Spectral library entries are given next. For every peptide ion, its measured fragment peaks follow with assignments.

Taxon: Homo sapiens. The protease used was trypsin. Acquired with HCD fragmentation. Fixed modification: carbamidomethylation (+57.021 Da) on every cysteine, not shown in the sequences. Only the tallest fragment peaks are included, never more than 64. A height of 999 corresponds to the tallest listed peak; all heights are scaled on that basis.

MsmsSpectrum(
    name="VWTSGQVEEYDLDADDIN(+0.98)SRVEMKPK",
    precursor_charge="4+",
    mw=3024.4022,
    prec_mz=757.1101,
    peak_list=[(110.071, 245), (120.081, 361), (127.086, 223), (129.103, 586, "y1-H2O"), (130.066, 82), (130.087, 122, "y1-NH3"), (136.076, 999, "imm Y"), (147.113, 219, "y1"), (159.092, 128, "imm W"), (187.088, 119), (201.125, 223, "int(VE-CO)"), (226.114, 162), (226.157, 253, "y2-H2O"), (229.118, 196, "int(VE)"), (241.081, 98), (244.165, 817, "y2"), (258.161, 173, "a2"), (267.175, 73), (273.120, 86, "int(SGQ)"), (276.065, 99), (279.098, 289, "int(YD)"), (286.156, 234, "b2"), (473.233, 121), (487.776, 168, "y8^2"), (503.298, 143, "y4"), (601.831, 139, "y10^2"), (632.332, 88, "y5"), (641.302, 134, "b6-H2O"), (659.312, 381, "b6"), (659.840, 141), (662.320, 86), (716.864, 174, "y12^2"), (740.373, 124, "b7-H2O"), (752.375, 404, "y13^2"), (809.891, 732, "y14^2"), (866.437, 446, "y15^2"), (887.432, 161, "b8"), (923.957, 366, "y16^2"), (998.453, 149, "b9-H2O"), (1005.485, 153, "y17^2"), (1005.983, 269, "y17^2 isotope"), (1060.986, 93, "y18-H2O^2"), (1061.491, 181, "y18-NH3^2"), (1067.545, 176), (1069.999, 223, "y18^2"), (1070.488, 201), (1071.432, 92), (1134.530, 161, "y19^2"), (1135.549, 114), (1202.685, 132), (1260.603, 105), (1331.327, 90), (1375.606, 154), (1376.629, 151), (1384.717, 94), (1488.705, 117), (2196.807, 96), (2395.971, 90)]
)
Match probability: 98%

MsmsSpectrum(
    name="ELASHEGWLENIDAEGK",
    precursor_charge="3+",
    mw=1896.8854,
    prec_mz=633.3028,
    peak_list=[(120.080, 362), (129.102, 368, "y1-H2O"), (130.064, 341), (130.085, 120, "y1-NH3"), (136.075, 310), (147.112, 322, "y1"), (159.076, 128, "int(AS)"), (159.091, 315, "imm W"), (175.118, 184), (178.196, 515), (186.086, 118), (187.143, 152), (197.128, 274), (199.180, 164), (200.139, 170, "int(NI-CO)"), (204.134, 556, "y2"), (212.102, 110), (215.138, 714, "a2"), (227.174, 105), (228.133, 223, "int(NI)"), (243.134, 207, "b2"), (283.139, 215), (289.161, 336), (300.156, 154, "int(IDA)"), (315.166, 254, "y3-H2O"), (333.176, 202, "y3"), (334.177, 385), (378.097, 250), (404.212, 470, "y4"), (424.654, 155), (432.703, 348), (482.199, 119), (503.293, 164), (513.248, 142), (519.238, 999, "y5"), (541.242, 120), (588.309, 138), (597.247, 109), (602.360, 122), (649.292, 213, "b6-H2O"), (668.284, 153), (706.317, 574, "b7-H2O"), (724.329, 160, "b7"), (729.344, 182, "y7-NH3"), (744.383, 328), (746.368, 723, "y7"), (763.336, 111), (781.360, 119), (821.386, 121), (848.408, 126), (857.402, 173, "y8-H2O"), (857.937, 232), (858.407, 343), (864.399, 413), (875.409, 617, "y8"), (882.401, 139), (883.418, 118), (892.396, 788, "b8-H2O"), (894.415, 175), (910.406, 485, "b8"), (988.495, 174, "y9"), (1005.482, 296, "b9-H2O"), (1023.482, 150, "b9"), (1134.521, 118, "b10-H2O")]
)
Match probability: 99%